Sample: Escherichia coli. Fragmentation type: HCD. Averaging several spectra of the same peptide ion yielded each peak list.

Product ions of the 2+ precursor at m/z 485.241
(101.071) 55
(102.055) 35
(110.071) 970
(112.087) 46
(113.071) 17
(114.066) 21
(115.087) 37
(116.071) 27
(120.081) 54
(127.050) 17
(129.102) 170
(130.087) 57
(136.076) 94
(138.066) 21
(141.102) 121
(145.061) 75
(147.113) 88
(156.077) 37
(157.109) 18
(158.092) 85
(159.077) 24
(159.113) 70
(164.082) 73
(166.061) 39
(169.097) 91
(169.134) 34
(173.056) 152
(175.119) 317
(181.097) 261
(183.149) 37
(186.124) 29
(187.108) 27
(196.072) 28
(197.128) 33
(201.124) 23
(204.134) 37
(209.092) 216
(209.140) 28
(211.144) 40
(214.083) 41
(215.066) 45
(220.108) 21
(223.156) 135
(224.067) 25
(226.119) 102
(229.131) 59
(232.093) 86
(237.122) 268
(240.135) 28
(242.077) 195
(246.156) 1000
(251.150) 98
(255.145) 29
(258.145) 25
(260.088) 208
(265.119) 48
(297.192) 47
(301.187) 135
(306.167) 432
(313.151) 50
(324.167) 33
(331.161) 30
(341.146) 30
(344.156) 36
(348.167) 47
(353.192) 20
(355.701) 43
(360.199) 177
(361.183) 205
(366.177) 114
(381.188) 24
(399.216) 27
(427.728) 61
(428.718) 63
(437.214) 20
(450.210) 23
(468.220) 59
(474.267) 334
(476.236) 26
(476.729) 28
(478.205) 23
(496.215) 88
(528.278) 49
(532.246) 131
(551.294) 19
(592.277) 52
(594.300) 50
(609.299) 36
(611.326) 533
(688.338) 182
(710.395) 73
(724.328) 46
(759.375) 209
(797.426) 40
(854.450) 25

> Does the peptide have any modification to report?
Yes; deamidation on N1.

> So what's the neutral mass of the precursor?
968.467 Da. Working: subtract the proton mass 1.00728 from the m/z, then multiply by 2.

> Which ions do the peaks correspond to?
175.119 y1+ +R, 246.156 y2+ +A, 361.183 y3+ +D, 474.267 y4+ +I, 611.326 y5+ +H, 306.167 y5++, 710.395 y6+ +V, 355.701 y6++, 797.426 y7+ +S, 399.216 y7++, 854.450 y8+ +G, 427.728 y8++, 173.056 b2+ +N[Deamidated]G, 260.088 b3+ +S, 496.215 b5+ +VH, 609.299 b6+ +I, 724.328 b7+ +D, 157.109 y1-H2O+, 158.092 y1-NH3+, 229.131 y2-NH3+, 344.156 y3-NH3+, 594.300 y5-NH3+, 242.077 b3-H2O+, 341.146 b4-H2O+, 478.205 b5-H2O+, 592.277 b6-NH3+, 145.061 a2+, 232.093 a3+, 468.220 a5+, 476.236 parent-H2O++, 476.729 parent-NH3++, 159.113 int(SV-CO), 169.097 int(SV-H2O), 187.108 int(SV), 223.156 int(HI-CO), 251.150 int(HI), 324.167 int(SVH), 366.177 int(HID), 381.188 int(GSVH), 437.214 int(HIDA), 110.071 imm H, 112.087 imm R-NH3

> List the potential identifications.
N[Deamidated]GSVHIDAR, 0.99

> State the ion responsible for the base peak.
m/z 246.156 is due to y2+, that is, the last 2 residues (AR), charge 1+.

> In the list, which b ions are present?
b2, b3, b5, b6 and b7.